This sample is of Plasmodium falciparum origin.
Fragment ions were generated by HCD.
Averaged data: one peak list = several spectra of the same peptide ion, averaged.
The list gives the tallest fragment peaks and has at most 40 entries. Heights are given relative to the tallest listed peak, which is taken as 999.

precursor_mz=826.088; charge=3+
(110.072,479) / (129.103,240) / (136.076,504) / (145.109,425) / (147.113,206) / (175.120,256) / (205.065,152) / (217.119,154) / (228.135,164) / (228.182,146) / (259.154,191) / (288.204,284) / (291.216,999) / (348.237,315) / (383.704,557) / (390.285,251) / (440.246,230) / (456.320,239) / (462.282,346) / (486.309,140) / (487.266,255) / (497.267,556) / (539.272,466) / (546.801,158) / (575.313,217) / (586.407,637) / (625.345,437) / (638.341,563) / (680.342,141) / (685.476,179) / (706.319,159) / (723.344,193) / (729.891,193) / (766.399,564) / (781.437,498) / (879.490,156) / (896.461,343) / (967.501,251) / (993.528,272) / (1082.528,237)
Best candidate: [+144.1021]-EHGAVQINVGM[+15.9949]VDANGVYNGK[+144.1021] (almost certain)
PTMs: an iTRAQ 4-plex tag on the N-terminus, oxidation on M11 and an iTRAQ 4-plex tag on K21 | Formula: C100[13C]6H170N30[15N]2O34S | Theoretical neutral mass: 2475.2420 Da | Backbone bonds with an ion: 12 of 20 | Order not fixed by the main ion series: E1-A4, M11-N15, G16-V17
Peak identities: 110.072 Imm-H, 136.076 Imm-Y, 145.109 whole tag, 205.065 GM[+15.9949] internal, 228.135 VQ internal, 291.216 y1, 348.237 y2, 383.704 b6^2, 440.246 b7^2, 462.282 y3, 497.267 b8^2, 539.272 b4, 546.801 b9^2, 575.313 b10^2, 625.345 y4, 638.341 b5, 766.399 b6, 781.437 y6, 879.490 b7, 993.528 b8